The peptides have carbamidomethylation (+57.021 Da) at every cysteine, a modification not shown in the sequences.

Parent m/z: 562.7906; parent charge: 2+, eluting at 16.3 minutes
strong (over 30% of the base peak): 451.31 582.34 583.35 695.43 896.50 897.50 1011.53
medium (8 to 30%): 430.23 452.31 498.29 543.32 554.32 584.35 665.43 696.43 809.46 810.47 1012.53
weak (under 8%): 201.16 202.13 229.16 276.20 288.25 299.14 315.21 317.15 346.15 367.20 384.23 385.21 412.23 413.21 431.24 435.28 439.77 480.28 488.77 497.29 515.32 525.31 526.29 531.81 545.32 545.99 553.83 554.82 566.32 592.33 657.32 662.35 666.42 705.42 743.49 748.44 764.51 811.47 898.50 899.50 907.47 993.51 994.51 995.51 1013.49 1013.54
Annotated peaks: 451.31 y_3; 582.34 y_4; 695.43 y_5; 809.46 y_6; 896.50 y_7; 1011.53 y_8; 229.16 b_2; 430.23 b_4; 543.32 b_5; 993.51 y_8-H2O; 994.51 y_8-NH3; 412.23 b_4-H2O; 525.31 b_5-H2O; 526.29 b_5-NH3; 657.32 b_6-NH3; 201.16 a_2; 515.32 a_5; 553.83 precursor-H2O++; 431.24 b_4 isotope; 452.31 y_3 isotope; 583.35 y_4 isotope; 696.43 y_5 isotope; 810.47 y_6 isotope; 897.50 y_7 isotope; 995.51 y_8-NH3 isotope; 1012.53 y_8 isotope
Possible sequences:
* IDSNIMYIR - 0.99
Modifications: none | Formula: C49H81N13O15S | Monoisotopic mass: 1123.5696 Da | Explained intensity: 75% | Bond coverage: 6 of 8 | Species: Saccharomyces cerevisiae | Precursor neutral mass: 1123.567 Da | Termini: one end was not made by the enzyme | Residues whose order the peaks leave open: Y7-R9

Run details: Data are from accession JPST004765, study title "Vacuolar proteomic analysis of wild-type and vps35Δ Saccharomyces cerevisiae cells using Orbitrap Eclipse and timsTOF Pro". This sample is of Saccharomyces cerevisiae origin. Sample details: strain: BY4741; material: isolated vacuoles; genotype: vps35 deletion; time: stationary phase. Digestion protease: trypsin. Fragment tolerance: 0.5 m/z.